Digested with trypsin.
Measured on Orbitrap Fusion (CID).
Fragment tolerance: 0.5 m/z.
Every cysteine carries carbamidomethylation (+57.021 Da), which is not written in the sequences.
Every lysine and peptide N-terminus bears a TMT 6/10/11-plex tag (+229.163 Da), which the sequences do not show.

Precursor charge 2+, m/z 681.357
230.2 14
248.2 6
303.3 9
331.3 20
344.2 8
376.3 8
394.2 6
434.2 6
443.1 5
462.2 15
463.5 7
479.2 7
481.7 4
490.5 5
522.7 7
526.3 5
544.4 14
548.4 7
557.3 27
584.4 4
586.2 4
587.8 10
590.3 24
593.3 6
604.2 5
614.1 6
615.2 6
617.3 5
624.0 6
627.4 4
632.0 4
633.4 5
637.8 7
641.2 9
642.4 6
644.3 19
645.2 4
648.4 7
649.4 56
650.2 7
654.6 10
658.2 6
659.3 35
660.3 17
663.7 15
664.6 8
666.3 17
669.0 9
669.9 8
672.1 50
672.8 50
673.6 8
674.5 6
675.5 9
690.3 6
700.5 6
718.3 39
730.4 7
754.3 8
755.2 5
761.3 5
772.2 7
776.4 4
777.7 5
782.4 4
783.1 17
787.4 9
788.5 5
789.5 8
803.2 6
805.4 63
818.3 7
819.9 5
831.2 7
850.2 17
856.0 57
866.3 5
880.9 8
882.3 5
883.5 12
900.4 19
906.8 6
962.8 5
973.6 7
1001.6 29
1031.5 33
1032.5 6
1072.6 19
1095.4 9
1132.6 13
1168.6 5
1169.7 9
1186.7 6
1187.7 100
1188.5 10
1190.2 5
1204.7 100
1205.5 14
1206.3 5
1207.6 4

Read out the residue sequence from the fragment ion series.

Precursor neutral mass is 1360.699 Da (m/z 681.357, charge state 2+).

y series read C-terminus first; origin at water plus a proton (19.018):
y? 557.3: +538.3 = residues left unassigned
y? 644.3: +87.0 = S
y? 900.4: +256.1 = a gap consistent with Q + Q
y? 1031.5: +131.1 = M
Last y ion to MH+: 330.2 = T with the terminal +229.16

Reading from the N-terminal end, the b series starts at a proton (1.007):
b1 331.3: +330.3 = T with the terminal +229.16
b2 462.2: +130.9 = M
b3 590.3: +128.1 = Q
b4 718.3: +128.0 = Q
b5 805.4: +87.1 = S
b7 1001.6: +196.2 = perhaps P + V (order unknown)
b8 1072.6: +71.0 = A
b9 1187.7: +115.1 = D
Interval from the last b ion to the full peptide (MH+ less H2O): 156.0 = R

Putting the steps together: TMQQS<gap 196.2>ADR. This is not a full sequence.

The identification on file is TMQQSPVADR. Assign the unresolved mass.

PV weighs 196.121, for the gap of 196.2.
The whole peptide comes to 1360.697 Da, against 1360.699 measured.

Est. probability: 0.99
Annotation: 303.3 (a1); 331.3 (b1); 344.2 (y3-NH3); 434.2 (a2); 462.2 (b2); 557.3 (y5); 590.3 (b3); 644.3 (y6); 645.2 (y6 iso1); 672.1 (p-H2O^2); 690.3 (a4); 718.3 (b4); 787.4 (b5-H2O); 788.5 (b5-H2O iso1); 805.4 (b5); 900.4 (y8); 1001.6 (b7); 1031.5 (y9); 1032.5 (y9 iso1); 1072.6 (b8); 1187.7 (b9)